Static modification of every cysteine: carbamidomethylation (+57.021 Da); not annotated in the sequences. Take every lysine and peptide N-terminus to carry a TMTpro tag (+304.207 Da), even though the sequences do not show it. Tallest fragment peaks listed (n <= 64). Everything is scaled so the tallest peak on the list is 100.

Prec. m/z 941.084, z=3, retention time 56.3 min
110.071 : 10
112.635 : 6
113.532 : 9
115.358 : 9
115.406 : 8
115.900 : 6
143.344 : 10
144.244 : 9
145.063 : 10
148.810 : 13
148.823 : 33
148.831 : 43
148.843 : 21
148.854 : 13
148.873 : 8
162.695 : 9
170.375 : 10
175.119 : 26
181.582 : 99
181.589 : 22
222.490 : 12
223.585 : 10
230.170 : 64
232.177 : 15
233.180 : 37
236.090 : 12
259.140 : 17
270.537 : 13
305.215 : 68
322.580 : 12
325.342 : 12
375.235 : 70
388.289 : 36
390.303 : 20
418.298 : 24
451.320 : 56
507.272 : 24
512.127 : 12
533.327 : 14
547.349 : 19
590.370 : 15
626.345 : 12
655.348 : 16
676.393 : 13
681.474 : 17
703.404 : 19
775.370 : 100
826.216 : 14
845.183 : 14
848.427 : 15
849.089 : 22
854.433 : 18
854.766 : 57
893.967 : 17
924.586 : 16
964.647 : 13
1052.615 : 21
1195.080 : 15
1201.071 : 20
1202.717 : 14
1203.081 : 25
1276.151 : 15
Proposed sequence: LKNENES[Phospho]M[Oxidation]NS[Phospho]DGNNDVTR
Confidence in the match: 90%
Mods: phosphorylation on S7, oxidation on M8 and phosphorylation on S10; Formula: C94[13C]14H181N29[15N]4O48P2S; Calculated monoisotopic mass: 2820.2284 Da; From protein: mRNA-decapping enzyme subunit 1, putative (PF3D7_1032100, Q8IJ85); Residues: 149-166; Organism: Plasmodium falciparum; Precursor neutral mass: 2820.230 Da; Residues the ladder does not order: K2-N3, N5-D11, G12-D15, V16-T17
Fragment annotation:
- 175.12: y1
- 375.24: y3
- 775.37: y7
- 418.30: b1
- 964.65: b3
- 547.35: b4 2+
- 259.14: y2-NH3
- 703.40: b7-H3PO4 2+
- 390.30: a1
- 676.39: int(KNE)
- 305.22: tag ion

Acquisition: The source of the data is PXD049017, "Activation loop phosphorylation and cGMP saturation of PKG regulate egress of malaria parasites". The sample analysed here came from Plasmodium falciparum 3D7. Experimental condition: strain: 3D7; material: schizonts; treatment: compound 2 for 2 h then washout for 15 min; extract: phosphopeptides (SMOAC TiO2 and Fe-NTA), high pH reversed-phase fraction; tmt mix: PKG-GFP control, pkg T695A and pkg T695E lines (rapamycin treated), 3 biological x 2 technical replicates; fraction: 4. Proteolysis: trypsin. The peptide ions were fragmented by HCD; the mass spectrometer was Orbitrap Eclipse.